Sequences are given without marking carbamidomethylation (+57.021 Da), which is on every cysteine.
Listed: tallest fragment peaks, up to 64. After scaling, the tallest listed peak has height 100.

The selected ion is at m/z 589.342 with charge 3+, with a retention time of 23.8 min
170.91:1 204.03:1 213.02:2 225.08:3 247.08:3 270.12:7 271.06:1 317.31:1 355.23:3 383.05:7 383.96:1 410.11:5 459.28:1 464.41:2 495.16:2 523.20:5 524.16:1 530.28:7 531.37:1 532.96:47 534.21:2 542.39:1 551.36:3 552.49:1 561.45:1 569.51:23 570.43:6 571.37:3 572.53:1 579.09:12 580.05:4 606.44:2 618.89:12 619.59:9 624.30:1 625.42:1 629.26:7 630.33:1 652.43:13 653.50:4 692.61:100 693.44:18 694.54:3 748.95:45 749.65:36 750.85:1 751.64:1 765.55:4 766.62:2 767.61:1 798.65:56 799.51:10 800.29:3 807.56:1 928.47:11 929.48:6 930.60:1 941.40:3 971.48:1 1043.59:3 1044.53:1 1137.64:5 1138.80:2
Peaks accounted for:
| m/z | ion |
|---|---|
| 941.40 | y8 |
| 1137.64 | y10 +PV |
| 569.51 | y10²⁺ |
| 618.89 | y11²⁺ +V |
| 692.61 | y12²⁺ +F |
| 748.95 | y13²⁺ +I |
| 798.65 | y14²⁺ +V |
| 532.96 | y14³⁺ |
| 270.12 | b3 +AVV |
| 383.05 | b4 +I |
| 530.28 | b5 +F |
| 629.26 | b6 +V |
| 355.23 | a4 |
| 383.96 | b4 isotope |
| 531.37 | b5 isotope |
| 630.33 | b6 isotope |
| 1138.80 | y10 isotope |
Possible sequences:
- AVVIFVPVPSLQGFHR: probable, 90%
PTMs: none
Calculated mass: 1765.0039 Da
Explained intensity: 63%
Bond coverage: 6 of 15
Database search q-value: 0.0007
Precursor neutral mass: 1765.004 Da
Order not fixed by the main ion series: A1-V2, P7-V8, P9-R16

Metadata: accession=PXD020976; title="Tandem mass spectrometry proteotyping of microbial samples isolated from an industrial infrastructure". Microbial isolates from water of two industrial radionuclide storage pools were cultured and identified by tandem mass spectrometry proteotyping (phylopeptidomics). Each isolate proteome was analysed to determine its taxonomy, with no experimental comparison between conditions. Proteins were digested with trypsin. Acquired on LTQ Orbitrap. MS2 resolution: low (0.5 m/z tolerance).